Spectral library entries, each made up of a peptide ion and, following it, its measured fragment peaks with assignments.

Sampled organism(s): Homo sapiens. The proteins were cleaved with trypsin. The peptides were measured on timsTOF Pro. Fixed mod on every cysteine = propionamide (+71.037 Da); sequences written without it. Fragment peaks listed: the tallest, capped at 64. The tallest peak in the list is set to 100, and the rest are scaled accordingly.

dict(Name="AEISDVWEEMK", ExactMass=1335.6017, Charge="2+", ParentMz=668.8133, peak_list={240.102: 12, 258.112: 9, 278.156: (8, "y2"), 325.189: 11, 337.186: 9, 371.196: 8, 387.191: 10, 388.189: 9, 406.188: 12, 407.201: (9, "y3"), 415.194: 8, 425.179: 8, 426.199: 7, 442.232: 10, 445.172: (11, "int. WEE"), 468.217: 12, 471.222: 10, 472.278: 24, 483.257: 8, 489.234: 10, 496.216: 34, 514.226: 12, 536.241: (34, "y4"), 578.260: 7, 591.333: 10, 595.283: 22, 607.282: 8, 613.294: 30, 616.318: 16, 617.258: 15, 633.360: 32, 636.358: 8, 642.314: 8, 660.349: 12, 682.315: 22, 700.370: 57, 722.318: (40, "y5"), 724.368: 9, 732.428: 20, 746.300: 17, 794.359: 7, 811.356: 10, 819.460: 45, 821.390: (33, "y6"), 829.367: 32, 833.465: 11, 859.393: 9, 882.394: 22, 884.384: 8, 896.492: 49, 900.404: 41, 906.488: 100, 908.502: 9, 912.488: 7, 936.413: (48, "y7"), 987.544: 11, 999.477: 15, 1005.558: 53, 1023.444: (96, "y8"), 1060.628: 10, 1078.552: 27, 1079.571: 8, 1104.622: 13, 1136.527: (49, "y9")})
Match probability: 99%

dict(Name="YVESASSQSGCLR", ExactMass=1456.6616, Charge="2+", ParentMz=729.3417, peak_list={235.146: (34, "a2"), 261.172: 6, 263.143: (15, "b2"), 286.141: 6, 298.498: 9, 392.189: (17, "b3"), 392.297: 7, 397.173: 6, 399.211: 8, 403.203: 15, 434.194: 10, 446.203: (6, "y8-NH3^2+"), 461.201: (7, "b4-H2O"), 462.247: (10, "y3"), 479.212: (14, "b4"), 490.248: 7, 519.275: (34, "y4"), 532.248: (16, "b5-H2O"), 533.905: 7, 546.031: 8, 548.245: 6, 550.253: (10, "b5"), 565.250: 8, 574.767: 6, 580.262: 16, 585.139: 6, 589.264: (7, "y11-H2O^2+"), 598.273: (9, "y11^2+"), 603.710: 7, 606.304: (58, "y5"), 607.288: 6, 620.269: 6, 622.741: 6, 629.324: 6, 629.951: 6, 630.288: 15, 637.285: (9, "b6"), 660.264: 8, 666.795: 7, 668.781: 6, 678.254: 7, 681.341: 12, 683.261: 7, 692.757: 7, 694.322: 6, 699.226: 6, 717.335: (9, "y6-NH3"), 719.868: 7, 720.345: (8, "precursor-H2O^2+"), 721.328: 6, 722.832: 9, 731.334: 11, 734.355: (8, "y6"), 735.374: 8, 804.380: (9, "y7-NH3"), 821.392: (62, "y7"), 908.427: (100, "y8"), 911.412: 8, 979.460: (28, "y9"), 980.466: (33, "y9 M+1"), 1066.491: (57, "y10"), 1178.529: (8, "y11-NH3"), 1195.533: (67, "y11"), 1294.589: (7, "y12")})
Match probability: 99%

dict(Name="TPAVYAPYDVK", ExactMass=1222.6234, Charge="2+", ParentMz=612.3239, peak_list={246.182: (6, "y2"), 253.137: 3, 268.168: (3, "int. PAV"), 269.167: 4, 270.145: (16, "b3"), 297.193: 4, 326.190: 4, 329.177: 4, 341.219: (7, "a4"), 347.194: 5, 351.204: (4, "b4-H2O"), 361.211: (7, "y3"), 369.214: (17, "b4"), 376.152: (41, "int. PYD"), 377.216: 4, 403.202: 3, 411.733: 3, 428.215: (3, "y7^2+"), 431.231: (5, "int. PAVY"), 447.190: (8, "int. APYD"), 447.224: 10, 475.224: 9, 493.236: 3, 501.300: 3, 502.261: 4, 503.271: 6, 504.246: 5, 510.259: 4, 518.270: 5, 522.742: 3, 524.276: (4, "y4"), 532.277: (8, "b5"), 534.253: 4, 539.218: 3, 561.798: (12, "y10^2+"), 564.251: 3, 572.340: 11, 574.353: 4, 585.306: (7, "b6-H2O"), 603.318: (32, "b6"), 604.313: 7, 610.255: 3, 614.319: 3, 621.325: (100, "y5"), 643.378: 6, 673.320: 5, 681.326: 4, 692.362: (46, "y6"), 700.367: (4, "b7"), 709.323: 5, 716.914: 4, 781.363: 3, 787.366: 4, 829.464: 3, 855.424: (83, "y7"), 926.506: 3, 934.435: 14, 954.490: (34, "y8"), 964.486: 4, 983.486: 4, 1025.532: (36, "y9"), 1028.532: 3, 1045.448: 6, 1123.586: 5})
Match probability: 99%